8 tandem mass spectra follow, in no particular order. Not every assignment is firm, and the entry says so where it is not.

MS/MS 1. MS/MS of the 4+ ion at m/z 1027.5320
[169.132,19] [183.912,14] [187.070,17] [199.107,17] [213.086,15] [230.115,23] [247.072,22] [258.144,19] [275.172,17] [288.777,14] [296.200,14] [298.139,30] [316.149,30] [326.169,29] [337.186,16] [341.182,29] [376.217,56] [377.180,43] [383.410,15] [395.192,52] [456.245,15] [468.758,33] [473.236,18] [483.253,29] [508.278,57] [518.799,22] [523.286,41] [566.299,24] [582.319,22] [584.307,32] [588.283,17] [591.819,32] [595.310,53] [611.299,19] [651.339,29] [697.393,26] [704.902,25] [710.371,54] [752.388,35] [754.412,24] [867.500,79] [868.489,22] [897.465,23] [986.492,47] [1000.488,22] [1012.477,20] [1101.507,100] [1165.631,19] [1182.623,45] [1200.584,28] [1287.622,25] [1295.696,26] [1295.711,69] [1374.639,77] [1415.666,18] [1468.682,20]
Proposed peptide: TPSVAQIGISVELLDSLAQQTPVGSAAVSSVDSFTQFTQK (90%)
Chemical formula: C180H292N46O63
Precursor error: -1.7 ppm
From protein: Protein Hikeshi (Hikeshi, G3HXS2)
Residues: 105-144
Organism: Cricetulus griseus
Fragment annotation: y(9) at 1101.507; b(9) at 867.500; y(12) at 1374.639; b(13) at 1295.711; y(3) at 376.217; y(8) at 986.492; b(12) at 1182.623; internal-FTQ at 377.180; y(4) at 523.286; y(6) at 752.388; b(6) at 584.307; internal-SVE-H2O at 298.139; internal-SVE at 316.149; y(5)^2+ at 326.169; internal-PVGS at 341.182; y(5) at 651.339; internal-PSVAQ at 483.253; y(10) at 1200.584; b(7) at 697.393; y(11) at 1287.622; b(8) at 754.412; b(6)-H2O at 566.299; internal-QT at 230.115; b(9) M+1 at 868.489; b(12)-NH3 at 1165.631; a(3) at 258.144; b(2) at 199.107; y(2) at 275.172; b(5) at 456.245

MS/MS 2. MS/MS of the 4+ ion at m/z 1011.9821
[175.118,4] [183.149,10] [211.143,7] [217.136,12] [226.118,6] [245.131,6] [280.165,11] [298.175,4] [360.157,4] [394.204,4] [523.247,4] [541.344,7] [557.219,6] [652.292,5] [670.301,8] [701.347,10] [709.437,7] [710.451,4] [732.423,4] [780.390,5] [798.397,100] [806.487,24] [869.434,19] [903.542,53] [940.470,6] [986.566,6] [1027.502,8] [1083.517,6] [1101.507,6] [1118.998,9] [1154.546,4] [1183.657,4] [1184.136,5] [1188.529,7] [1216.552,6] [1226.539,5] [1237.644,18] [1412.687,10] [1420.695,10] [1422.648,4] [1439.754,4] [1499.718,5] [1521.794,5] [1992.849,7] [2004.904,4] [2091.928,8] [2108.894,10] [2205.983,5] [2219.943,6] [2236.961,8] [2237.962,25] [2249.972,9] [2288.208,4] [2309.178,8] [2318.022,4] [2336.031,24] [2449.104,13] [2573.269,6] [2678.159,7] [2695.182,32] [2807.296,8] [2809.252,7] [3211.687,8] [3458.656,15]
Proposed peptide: MISNPTNFNHVAHMGPGDGMQVLMDLPLSAAPPAQEEK (90%)
Chemical formula: C174H274N48O55S4
Precursor error: -0.2 ppm
Fragment annotation: y(7) at 798.397; b(25) at 2695.182; b(22) at 2336.031; y(8) at 869.434; y(12) at 1237.644; b(23) at 2449.104; a(2) at 217.136; internal-PLS-H2O at 280.165; internal-LP-CO at 183.149; y(6) at 701.347; b(20) at 2108.894; y(10) at 1027.502; b(21) at 2236.961; b(25)-NH3 at 2678.159; internal-LP at 211.143; b(23)-NH3^2+ at 1216.552; y(9) at 940.470; b(21)-NH3 at 2219.943; b(2) at 245.131; y(7)-H2O at 780.390; internal-PPAQEE at 652.292; internal-PPAQ at 394.204; internal-PLS at 298.175; internal-PPAQE at 523.247; internal-LMD at 360.157; b(22)-H2O at 2318.022

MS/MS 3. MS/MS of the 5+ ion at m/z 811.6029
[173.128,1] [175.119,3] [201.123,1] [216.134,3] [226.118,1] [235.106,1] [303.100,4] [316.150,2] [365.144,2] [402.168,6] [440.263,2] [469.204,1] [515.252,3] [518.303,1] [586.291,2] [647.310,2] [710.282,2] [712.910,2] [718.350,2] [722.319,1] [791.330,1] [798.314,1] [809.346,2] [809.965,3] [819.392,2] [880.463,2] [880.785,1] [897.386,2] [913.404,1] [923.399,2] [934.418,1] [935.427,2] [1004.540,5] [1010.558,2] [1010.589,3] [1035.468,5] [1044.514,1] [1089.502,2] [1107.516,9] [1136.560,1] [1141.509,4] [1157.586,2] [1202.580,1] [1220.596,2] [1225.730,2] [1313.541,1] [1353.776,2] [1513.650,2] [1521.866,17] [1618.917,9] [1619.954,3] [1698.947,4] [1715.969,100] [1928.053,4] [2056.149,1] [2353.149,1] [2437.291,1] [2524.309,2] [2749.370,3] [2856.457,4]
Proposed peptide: GPQGEGNSVSLDFQNSYMSKPDPPPAQSKPAVFRPPAR (90%)
Chemical formula: C178H273N51O56S
Precursor error: -0.5 ppm
Fragment annotation: y(16) at 1715.969; y(14) at 1521.866; y(15) at 1618.917; y(18) at 1928.053; b(12) at 1141.509; y(16)-NH3 at 1698.947; y(15)^2+ at 809.965; internal-SK at 216.134; y(1) at 175.119; y(25)-NH3 at 2749.370; y(9) at 1010.589; y(12) at 1353.776; internal-SLD at 316.150; y(11) at 1225.730; b(9)-NH3 at 809.346; y(4) at 440.263; b(15)-NH3 at 1513.650; internal-NSY at 365.144; y(13)^2+ at 712.910; b(8)-NH3 at 710.282; y(23) at 2524.309; internal-SL-CO at 173.128; y(22) at 2437.291; internal-PQ at 226.118; internal-SL at 201.123; y(19) at 2056.149; b(5) at 469.204; b(10) at 913.404

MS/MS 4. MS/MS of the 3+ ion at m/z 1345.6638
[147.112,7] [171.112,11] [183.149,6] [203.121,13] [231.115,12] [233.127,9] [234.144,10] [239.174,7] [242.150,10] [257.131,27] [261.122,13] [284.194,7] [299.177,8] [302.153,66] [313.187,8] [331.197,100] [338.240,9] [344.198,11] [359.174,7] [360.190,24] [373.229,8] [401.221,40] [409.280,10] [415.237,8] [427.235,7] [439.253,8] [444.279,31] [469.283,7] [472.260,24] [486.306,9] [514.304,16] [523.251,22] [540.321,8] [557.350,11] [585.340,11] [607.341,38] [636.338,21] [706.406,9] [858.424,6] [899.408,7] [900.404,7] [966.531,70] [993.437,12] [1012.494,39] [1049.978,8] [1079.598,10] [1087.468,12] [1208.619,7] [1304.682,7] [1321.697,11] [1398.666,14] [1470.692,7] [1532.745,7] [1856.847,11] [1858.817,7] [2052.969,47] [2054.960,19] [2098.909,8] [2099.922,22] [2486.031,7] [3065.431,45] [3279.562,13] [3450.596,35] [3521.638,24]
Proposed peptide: GIMVLAGDTLPIEVYC[+57.0215]HLPVMC[+57.0215]EDQNLPYVYIPSK (99%)
Chemical formula: C182H284N42O53S4
Precursor error: -0.2 ppm
From protein: H/ACA ribonucleoprotein complex subunit 2 (Nhp2, G3H2E1)
Residues: 77-111
Organism: Cricetulus griseus
Fragment annotation: y(3) at 331.197; y(8) at 966.531; b(3) at 302.153; y(17) at 2052.969; b(4) at 401.221; y(5) at 607.341; y(29) at 3450.596; y(4) at 444.279; internal-PYV at 360.190; y(30) at 3521.638; internal-PYVY at 523.251; internal-PYVYI at 636.338; b(5) at 514.304; internal-PY at 261.122; internal-MV-CO at 203.121; internal-MV at 231.115; b(6) at 585.340; y(11) at 1321.697; internal-IMV at 344.198; b(2) at 171.112; a(6) at 557.350; y(15) at 1856.847; internal-LAG at 242.150; y(2) at 234.144; y(9) at 1079.598; internal-PY-CO at 233.127; a(5) at 486.306; y(6) at 706.406; a(4) at 373.229; y(3)-H2O at 313.187; internal-PIEV at 439.253; internal-MVLA at 415.237; internal-VLA at 284.194; y(25)^2+ at 1532.745; y(1) at 147.112; y(11)-NH3 at 1304.682; b(9) at 858.424

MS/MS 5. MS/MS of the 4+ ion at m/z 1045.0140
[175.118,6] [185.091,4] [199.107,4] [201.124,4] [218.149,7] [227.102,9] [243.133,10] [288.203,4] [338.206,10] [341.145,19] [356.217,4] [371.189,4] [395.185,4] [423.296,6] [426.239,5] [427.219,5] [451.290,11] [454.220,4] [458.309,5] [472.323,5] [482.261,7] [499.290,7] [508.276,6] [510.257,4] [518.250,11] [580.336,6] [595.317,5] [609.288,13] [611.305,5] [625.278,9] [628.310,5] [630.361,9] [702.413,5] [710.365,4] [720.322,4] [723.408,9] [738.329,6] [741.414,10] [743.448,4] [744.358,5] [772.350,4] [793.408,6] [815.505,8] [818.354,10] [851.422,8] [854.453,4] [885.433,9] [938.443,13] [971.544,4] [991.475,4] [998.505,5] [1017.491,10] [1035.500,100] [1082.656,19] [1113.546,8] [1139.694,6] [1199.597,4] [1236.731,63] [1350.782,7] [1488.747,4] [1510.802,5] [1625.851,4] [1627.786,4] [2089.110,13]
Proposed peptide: ELKEQLPPLSDDFLLDALSQDFSSPENIPSLEFEDAK (90%)
Chemical formula: C187H286N42O66
Precursor error: -1.1 ppm
Fragment annotation: y(9) at 1035.500; internal-PEN at 341.145; y(5) at 609.288; y(8) at 938.443; y(9)^2+ at 518.250; y(9)-H2O at 1017.491; b(2) at 243.133; b(6) at 741.414; b(6)-H2O at 723.408; internal-PPLSDD at 625.278; y(7) at 851.422; internal-LKEQ at 499.290; y(2) at 218.149; b(4)-H2O at 482.261; y(6) at 738.329; internal-PSLE at 427.219; b(5)-NH3 at 611.305; y(2)-NH3 at 201.124; internal-PPLSD at 510.257; internal-EQL at 371.189; y(6)-H2O at 720.322; b(14) at 1625.851

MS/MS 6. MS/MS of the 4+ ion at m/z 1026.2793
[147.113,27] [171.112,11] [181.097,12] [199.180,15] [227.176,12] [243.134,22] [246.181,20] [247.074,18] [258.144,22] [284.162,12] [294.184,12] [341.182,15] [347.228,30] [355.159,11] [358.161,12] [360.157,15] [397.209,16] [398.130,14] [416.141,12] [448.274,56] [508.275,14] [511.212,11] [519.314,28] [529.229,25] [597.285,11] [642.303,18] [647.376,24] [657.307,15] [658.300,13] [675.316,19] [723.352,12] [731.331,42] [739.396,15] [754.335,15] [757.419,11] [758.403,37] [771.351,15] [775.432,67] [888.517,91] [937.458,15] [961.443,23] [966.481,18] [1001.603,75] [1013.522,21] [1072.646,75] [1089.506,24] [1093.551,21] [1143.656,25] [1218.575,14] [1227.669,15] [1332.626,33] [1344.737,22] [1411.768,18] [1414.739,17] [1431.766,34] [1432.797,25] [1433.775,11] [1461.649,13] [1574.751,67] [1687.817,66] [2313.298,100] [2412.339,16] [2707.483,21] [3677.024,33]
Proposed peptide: unassigned

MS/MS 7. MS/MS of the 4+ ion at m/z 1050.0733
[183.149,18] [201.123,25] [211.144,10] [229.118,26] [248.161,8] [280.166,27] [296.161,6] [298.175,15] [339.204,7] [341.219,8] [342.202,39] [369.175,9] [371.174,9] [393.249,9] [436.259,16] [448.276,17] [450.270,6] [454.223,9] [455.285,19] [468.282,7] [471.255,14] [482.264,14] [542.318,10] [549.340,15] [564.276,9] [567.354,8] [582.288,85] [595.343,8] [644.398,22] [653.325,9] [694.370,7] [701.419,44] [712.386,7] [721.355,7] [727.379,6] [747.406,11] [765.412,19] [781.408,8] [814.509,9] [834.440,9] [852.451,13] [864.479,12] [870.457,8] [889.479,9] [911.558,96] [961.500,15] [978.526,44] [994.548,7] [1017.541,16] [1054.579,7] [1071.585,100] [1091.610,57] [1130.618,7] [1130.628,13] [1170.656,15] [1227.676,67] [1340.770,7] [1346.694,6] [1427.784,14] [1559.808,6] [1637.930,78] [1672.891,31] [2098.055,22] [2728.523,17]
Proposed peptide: no peptide assigned

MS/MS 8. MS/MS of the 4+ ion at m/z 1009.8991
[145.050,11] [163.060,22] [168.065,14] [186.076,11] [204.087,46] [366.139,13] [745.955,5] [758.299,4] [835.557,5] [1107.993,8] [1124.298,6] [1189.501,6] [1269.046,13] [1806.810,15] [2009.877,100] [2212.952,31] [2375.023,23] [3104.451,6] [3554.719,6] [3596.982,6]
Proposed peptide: unassigned

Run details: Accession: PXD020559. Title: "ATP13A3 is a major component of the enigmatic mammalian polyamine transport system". Organism(s): Cricetulus griseus. Protease for the digest: trypsin. The data come from Q Exactive HF. Where isotope peaks gave a fragment's charge, it was converted to its singly charged m/z.